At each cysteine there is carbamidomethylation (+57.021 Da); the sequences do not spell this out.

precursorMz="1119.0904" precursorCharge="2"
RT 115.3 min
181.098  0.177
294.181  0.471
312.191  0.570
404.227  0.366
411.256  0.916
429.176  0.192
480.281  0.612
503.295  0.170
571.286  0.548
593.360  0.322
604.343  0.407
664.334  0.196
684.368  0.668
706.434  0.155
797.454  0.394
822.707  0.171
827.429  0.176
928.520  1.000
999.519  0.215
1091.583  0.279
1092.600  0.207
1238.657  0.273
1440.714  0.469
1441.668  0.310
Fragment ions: y3 +AWK at 404.227; y4 +V at 503.295; y5 +T at 604.343; y9 at 928.520; y10 +Y at 1091.583; y11 +F at 1238.657; y13 +SD at 1440.714; b3 +[Delta:H(2)C(2)]-ATL at 312.191; b4 +V at 411.256; b5 +C at 571.286; b6 +L at 684.368; b7 +I at 797.454; b9 +SD at 999.519; b2-18 at 181.098; b3-18 at 294.181
Top hit: [Delta:H(2)C(2)]-ATLVCLISDFYPGAVTVAWK 90%
Theoretical neutral mass: 2236.1602 Da | Precursor mass error: +2.7 ppm | Intensity explained: 75% | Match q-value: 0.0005 | Observed mass: 2236.166 Da | Residues whose order the peaks leave open: A1-L3, S8-D9, P12-V15, A18-K20

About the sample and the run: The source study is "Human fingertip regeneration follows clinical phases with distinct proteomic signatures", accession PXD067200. The sample was prepared from Homo sapiens. Conditions of this sample: material: wound fluid; clinical group: fingertip amputation wound; treatment: silicone finger cap. The digesting enzyme was trypsin. What were the spectra measured on? Q Exactive HF.